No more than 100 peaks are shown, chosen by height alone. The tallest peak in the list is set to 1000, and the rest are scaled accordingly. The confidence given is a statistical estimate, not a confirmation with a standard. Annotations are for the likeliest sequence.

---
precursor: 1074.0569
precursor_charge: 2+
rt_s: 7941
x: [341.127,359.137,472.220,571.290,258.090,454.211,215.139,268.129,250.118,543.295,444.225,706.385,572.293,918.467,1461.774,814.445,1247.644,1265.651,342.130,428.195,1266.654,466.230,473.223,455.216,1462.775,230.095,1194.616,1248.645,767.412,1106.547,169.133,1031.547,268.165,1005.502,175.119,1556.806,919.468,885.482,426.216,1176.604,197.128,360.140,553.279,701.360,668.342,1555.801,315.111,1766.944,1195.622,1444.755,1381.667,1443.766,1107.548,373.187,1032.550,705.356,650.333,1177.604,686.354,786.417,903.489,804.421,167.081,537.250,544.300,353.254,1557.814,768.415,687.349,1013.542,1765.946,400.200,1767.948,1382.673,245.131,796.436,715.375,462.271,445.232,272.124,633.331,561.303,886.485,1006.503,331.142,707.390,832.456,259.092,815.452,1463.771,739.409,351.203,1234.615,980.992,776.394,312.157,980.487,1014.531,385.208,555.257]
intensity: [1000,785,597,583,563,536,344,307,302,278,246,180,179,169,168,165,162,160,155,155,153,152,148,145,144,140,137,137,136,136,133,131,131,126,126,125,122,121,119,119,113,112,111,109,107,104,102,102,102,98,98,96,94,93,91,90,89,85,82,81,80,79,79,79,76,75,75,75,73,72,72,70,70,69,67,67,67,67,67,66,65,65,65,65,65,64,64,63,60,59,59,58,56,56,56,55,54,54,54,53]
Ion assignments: 197.128: y(2)-H2O | 215.139: y(2) | 268.165: APV internal | 341.127: PC(cam)T-H2O internal | 342.130: PC(cam)T-H2O internal iso1 | 359.137: PC(cam)T internal | 360.140: PC(cam)T internal iso1 | 373.187: b(4)-H2O | 454.211: PVPC(cam) internal | 455.216: PVPC(cam) internal iso1 | 472.220: PC(cam)TI internal | 473.223: PC(cam)TI internal iso1 | 543.295: b(6)-H2O | 544.300: b(6)-H2O iso1 | 555.257: PVPC(cam)T internal | 561.303: b(6) | 571.290: y(5)-H2O | 572.293: y(5)-H2O iso1 | 668.342: y(6)-H2O | 686.354: y(6) | 701.360: b(8)-H2O | 767.412: y(7)-H2O | 768.415: y(7)-H2O iso1 | 814.445: b(9)-H2O | 815.452: b(9)-H2O iso1 | 832.456: b(9) | 885.482: b(10)-H2O | 886.485: b(10)-H2O iso1 | 903.489: b(10) | 1013.542: b(11)-H2O | 1014.531: b(11)-NH3 | 1031.547: b(11) | 1032.550: b(11) iso1 | 1176.604: b(12)-H2O | 1177.604: b(12)-H2O iso1 | 1194.616: b(12) | 1195.622: b(12) iso1 | 1247.644: b(13)-H2O | 1248.645: b(13)-H2O iso1 | 1265.651: b(13) | 1266.654: b(13) iso1 | 1443.766: b(15)-H2O | 1444.755: b(15)-NH3 | 1461.774: b(15) | 1462.775: b(15) iso1 | 1463.771: b(15) iso2
Interpretation: VFGSVAGTLAQYAPVPC(cam)TIVP
Posterior probability: 90%
Bond coverage: 8 of 20
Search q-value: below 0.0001
Protein match: Universal stress protein family protein (SPO2371, Q5LQW2)
Protein positions: 124-144
Probable second peptide in the scan: AAELYFGQPDPAPGPVDIFQTSPDGFVIDR, charge 3, m/z 1073.86; its peaks: 175.119: y(1) | 272.124: b(3) | 385.208: b(4) | 706.385: y(6) | 918.467: y(8) | 1005.502: y(9) | 1106.547: y(10) | 1381.667: y(12)

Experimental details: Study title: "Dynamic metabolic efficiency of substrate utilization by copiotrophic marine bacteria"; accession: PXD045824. Species in the dataset: Alteromonas macleodii and Ruegeria pomeroyi DSS-3. Sample details: strain: DSS-3; material: cells; medium: glucose + acetate. Digestion protease: trypsin. The instrument in this experiment was Orbitrap Fusion.